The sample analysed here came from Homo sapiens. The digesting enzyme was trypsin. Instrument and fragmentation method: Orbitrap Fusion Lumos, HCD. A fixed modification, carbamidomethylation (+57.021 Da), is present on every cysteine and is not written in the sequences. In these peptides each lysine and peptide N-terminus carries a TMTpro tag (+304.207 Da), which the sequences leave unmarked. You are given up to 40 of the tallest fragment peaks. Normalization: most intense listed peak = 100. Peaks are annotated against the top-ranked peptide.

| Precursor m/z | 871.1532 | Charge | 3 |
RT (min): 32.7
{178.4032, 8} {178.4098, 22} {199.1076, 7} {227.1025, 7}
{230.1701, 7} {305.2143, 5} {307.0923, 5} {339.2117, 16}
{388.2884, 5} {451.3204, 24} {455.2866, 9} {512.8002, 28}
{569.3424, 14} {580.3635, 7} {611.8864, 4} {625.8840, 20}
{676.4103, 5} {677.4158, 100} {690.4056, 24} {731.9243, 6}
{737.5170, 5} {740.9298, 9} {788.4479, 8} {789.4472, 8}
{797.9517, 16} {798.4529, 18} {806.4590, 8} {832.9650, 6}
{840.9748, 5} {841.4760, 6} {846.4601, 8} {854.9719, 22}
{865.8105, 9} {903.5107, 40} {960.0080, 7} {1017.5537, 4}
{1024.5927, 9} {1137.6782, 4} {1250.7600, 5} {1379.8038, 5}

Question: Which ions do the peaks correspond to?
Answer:
y1 +K	451.3204
y2 +E	580.3635
y3 +P	677.4158
y3++	339.2117
y4 +E	806.4590
y5 +P	903.5107
y6 +N	1017.5537
b1 +K	737.5170
b3++ +GD	455.2866
b4 +D	1024.5927
b4++	512.8002
b5 +L	1137.6782
b5++	569.3424
b6 +L	1250.7600
b6++	625.8840
b7 +E	1379.8038
b7++	690.4056
b8++ +T	740.9298
b9++ +N	797.9517
b10++ +N	854.9719
y4-H2O	788.4479
b8-H2O++	731.9243
b10-NH3++	846.4601
internal PE-CO	199.1076
internal PE	227.1025
whole tag	305.2143
b9++ 13C	798.4529

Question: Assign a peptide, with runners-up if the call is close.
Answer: KGDDLLETNNPEPEK
Confidence: near certain

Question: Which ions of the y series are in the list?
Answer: y1, y2, y3, y4, y5 and y6.